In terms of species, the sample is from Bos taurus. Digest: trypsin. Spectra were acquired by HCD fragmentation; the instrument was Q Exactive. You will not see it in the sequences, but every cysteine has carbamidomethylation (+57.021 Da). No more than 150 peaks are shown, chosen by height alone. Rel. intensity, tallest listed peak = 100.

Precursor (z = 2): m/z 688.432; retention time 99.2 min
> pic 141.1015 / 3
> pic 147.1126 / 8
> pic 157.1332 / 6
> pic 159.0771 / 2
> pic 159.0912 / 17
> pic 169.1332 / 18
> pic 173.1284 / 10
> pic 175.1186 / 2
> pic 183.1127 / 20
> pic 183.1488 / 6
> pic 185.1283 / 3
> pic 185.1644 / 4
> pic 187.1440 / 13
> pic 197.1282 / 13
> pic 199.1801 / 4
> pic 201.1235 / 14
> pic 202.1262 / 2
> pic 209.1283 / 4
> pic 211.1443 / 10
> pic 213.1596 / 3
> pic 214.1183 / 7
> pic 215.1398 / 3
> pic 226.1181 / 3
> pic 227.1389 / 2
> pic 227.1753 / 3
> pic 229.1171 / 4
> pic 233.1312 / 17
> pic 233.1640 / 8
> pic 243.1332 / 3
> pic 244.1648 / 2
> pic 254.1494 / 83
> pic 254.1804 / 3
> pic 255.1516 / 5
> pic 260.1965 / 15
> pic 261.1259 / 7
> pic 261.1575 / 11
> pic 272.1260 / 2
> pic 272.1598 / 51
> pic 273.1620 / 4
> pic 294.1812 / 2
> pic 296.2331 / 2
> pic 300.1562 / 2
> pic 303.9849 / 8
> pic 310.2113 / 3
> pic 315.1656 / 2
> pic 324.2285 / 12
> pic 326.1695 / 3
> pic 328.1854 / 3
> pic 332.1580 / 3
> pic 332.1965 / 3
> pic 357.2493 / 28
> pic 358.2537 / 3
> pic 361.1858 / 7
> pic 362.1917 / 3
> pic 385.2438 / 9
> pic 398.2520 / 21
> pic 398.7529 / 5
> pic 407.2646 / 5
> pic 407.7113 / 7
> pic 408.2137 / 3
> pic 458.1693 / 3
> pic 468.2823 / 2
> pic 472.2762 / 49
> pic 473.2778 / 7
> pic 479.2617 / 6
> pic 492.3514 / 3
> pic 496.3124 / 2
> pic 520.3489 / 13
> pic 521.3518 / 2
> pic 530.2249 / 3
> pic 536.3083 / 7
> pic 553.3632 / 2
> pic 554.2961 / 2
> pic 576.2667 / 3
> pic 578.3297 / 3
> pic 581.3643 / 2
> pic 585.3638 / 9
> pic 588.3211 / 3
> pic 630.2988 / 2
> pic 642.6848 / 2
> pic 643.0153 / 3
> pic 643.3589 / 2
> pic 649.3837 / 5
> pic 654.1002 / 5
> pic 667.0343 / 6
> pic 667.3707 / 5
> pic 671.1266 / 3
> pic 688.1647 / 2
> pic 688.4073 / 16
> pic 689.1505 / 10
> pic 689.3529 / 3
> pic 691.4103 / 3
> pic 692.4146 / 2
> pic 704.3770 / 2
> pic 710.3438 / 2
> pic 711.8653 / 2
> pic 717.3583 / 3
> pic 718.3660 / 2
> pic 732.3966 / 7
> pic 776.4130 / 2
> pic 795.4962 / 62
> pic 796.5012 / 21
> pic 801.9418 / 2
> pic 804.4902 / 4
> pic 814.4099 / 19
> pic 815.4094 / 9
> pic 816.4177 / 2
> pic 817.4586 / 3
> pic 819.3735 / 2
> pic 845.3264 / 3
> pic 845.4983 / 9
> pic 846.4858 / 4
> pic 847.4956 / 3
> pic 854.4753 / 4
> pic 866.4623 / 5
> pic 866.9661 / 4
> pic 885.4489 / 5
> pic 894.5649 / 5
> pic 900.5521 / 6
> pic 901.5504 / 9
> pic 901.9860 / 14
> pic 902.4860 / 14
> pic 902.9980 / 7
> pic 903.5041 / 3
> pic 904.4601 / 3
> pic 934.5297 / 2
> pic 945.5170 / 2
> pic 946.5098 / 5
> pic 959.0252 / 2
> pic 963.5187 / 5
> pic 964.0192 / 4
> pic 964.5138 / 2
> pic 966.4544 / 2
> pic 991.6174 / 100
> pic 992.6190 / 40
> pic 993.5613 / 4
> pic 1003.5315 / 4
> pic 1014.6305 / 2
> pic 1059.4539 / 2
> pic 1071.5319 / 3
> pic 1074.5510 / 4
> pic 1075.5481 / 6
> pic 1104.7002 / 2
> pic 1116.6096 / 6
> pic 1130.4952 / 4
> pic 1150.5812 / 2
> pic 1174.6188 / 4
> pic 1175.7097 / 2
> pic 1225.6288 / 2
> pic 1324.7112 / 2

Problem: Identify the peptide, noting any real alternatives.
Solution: LSALPVPIIPDLK (99%)

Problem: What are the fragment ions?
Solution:
147.1126	y1
157.1332	int(AL-CO)
159.0771	int(SA)
169.1332	int(PV-CO)
173.1284	a2
183.1127	b2-H2O
183.1488	int(LP-CO)
185.1283	int(AL)
197.1282	int(PV)
199.1801	int(II-CO)
201.1235	b2
202.1262	b2 13C
211.1443	int(LP)
227.1753	int(II)
229.1171	int(DL)
244.1648	a3
254.1494	b3-H2O
255.1516	b3-H2O 13C
260.1965	y2
272.1598	b3
273.1620	b3 13C
294.1812	int(PVP)
310.2113	int(LPV)
324.2285	int(PII)
326.1695	int(IPD)
357.2493	a4
358.2537	a4 13C
385.2438	b4
398.2520	y7^2
398.7529	y7^2 13C
407.2646	int(LPVP)
472.2762	y4
473.2778	y4 13C
496.3124	y9^2
520.3489	int(PVPII)
521.3518	int(PVPII) 13C
536.3083	int(PIIPD)
581.3643	b6
585.3638	y5
795.4962	y7
796.5012	y7 13C
894.5649	y8
991.6174	y9
992.6190	y9 13C
1104.7002	y10

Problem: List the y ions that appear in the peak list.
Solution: y1, y2, y4, y5, y7, y8, y9 and y10.